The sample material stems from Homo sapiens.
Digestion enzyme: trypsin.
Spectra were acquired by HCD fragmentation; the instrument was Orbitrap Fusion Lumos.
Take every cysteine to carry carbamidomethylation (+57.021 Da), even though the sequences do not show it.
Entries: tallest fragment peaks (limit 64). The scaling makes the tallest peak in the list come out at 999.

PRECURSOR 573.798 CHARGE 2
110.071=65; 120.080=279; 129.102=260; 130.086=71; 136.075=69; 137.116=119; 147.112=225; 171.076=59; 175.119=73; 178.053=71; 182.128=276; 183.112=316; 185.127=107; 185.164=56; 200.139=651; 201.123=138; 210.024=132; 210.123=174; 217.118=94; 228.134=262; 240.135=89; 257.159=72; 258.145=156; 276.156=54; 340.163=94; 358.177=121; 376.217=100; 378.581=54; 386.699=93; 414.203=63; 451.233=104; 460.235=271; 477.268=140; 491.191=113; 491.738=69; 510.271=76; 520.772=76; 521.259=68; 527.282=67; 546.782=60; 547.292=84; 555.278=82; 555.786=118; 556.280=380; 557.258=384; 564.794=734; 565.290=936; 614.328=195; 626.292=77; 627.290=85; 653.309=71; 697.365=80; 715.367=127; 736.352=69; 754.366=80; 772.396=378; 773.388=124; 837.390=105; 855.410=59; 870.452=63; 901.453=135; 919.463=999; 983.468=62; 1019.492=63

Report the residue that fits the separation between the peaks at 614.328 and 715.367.
They sit 101.039 apart, and that matches threonine (T) (residue mass 101.048).

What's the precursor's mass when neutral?
By the relation M = (m/z − 1.00728) × 2, M is 1145.581 Da.

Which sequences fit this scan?
QVFGTHTTQK
Estimated probability: 99%
Could also be: -

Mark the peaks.
147.112  y1
376.217  y3
477.268  y4
614.328  y5
715.367  y6
772.396  y7
386.699  y7 2+
919.463  y8
460.235  y8 2+
228.134  b2
129.102  y1-H2O
130.086  y1-NH3
257.159  y2-H2O
258.145  y2-NH3
697.365  y6-H2O
901.453  y8-H2O
451.233  y8-H2O 2+
210.123  b2-H2O
358.177  b3-NH3
653.309  b6-NH3
754.366  b7-NH3
855.410  b8-NH3
983.468  b9-NH3
491.738  b9-H2O 2+
200.139  a2
564.794  prec-H2O 2+
565.290  prec-NH3 2+
340.163  internal THT
110.071  Imm-H
120.080  Imm-F

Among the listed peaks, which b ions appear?
b2.

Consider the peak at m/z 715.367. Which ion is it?
m/z: 715.367 | Ion: y6 | Description: the last 6 residues (THTTQK), charge 1+

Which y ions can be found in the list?
y1, y3, y4, y5, y6, y7 and y8.